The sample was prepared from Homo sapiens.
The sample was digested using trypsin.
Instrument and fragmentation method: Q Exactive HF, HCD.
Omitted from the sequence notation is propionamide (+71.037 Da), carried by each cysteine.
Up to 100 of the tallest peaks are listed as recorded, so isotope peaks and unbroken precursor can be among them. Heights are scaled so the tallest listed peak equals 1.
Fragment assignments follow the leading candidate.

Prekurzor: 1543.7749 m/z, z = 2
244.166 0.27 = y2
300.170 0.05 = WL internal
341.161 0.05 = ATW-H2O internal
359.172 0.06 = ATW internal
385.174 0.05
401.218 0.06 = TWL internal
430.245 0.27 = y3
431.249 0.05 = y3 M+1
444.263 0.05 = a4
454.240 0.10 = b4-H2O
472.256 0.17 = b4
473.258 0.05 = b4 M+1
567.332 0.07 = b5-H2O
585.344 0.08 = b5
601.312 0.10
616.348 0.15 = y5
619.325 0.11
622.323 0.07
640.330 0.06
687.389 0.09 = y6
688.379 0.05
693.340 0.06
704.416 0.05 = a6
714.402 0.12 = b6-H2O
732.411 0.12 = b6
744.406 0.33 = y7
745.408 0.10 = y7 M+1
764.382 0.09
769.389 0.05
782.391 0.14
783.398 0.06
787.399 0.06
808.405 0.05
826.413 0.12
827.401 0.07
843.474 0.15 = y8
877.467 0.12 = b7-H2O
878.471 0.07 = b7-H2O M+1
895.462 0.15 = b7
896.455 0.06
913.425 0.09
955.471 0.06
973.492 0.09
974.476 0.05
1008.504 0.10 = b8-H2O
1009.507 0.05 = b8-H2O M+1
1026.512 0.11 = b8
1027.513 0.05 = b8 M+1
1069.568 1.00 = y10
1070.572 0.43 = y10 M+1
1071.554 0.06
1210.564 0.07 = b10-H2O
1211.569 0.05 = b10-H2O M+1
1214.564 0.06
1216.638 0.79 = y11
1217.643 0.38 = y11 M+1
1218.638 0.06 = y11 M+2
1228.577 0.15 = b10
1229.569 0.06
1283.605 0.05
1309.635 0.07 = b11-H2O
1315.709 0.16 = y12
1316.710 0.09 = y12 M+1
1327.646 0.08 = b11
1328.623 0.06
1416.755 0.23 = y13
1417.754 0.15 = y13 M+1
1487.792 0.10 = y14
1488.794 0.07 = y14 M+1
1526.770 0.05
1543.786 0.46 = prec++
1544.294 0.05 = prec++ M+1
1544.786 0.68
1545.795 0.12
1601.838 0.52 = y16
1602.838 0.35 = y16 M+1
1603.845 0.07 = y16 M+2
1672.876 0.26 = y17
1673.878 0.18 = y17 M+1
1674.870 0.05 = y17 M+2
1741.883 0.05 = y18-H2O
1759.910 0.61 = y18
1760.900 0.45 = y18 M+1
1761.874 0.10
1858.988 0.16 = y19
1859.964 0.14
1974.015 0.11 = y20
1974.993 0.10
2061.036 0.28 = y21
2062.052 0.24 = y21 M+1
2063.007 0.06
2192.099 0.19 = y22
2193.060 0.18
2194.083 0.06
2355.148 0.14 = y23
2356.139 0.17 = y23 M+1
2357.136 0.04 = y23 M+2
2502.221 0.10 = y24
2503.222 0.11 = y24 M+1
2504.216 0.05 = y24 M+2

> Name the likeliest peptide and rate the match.
  IATWLFYMSDVSAGGATVFPEVGASVWPK, 0.99

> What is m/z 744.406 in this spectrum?
The ion at m/z 744.406 is y7, corresponding to the last 7 residues (GASVWPK), charge 1+.

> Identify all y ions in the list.
y2, y3, y5, y6, y7, y8, y10, y11, y12, y13, y14, y16, y17, y18, y19, y20, y21, y22, y23 and y24.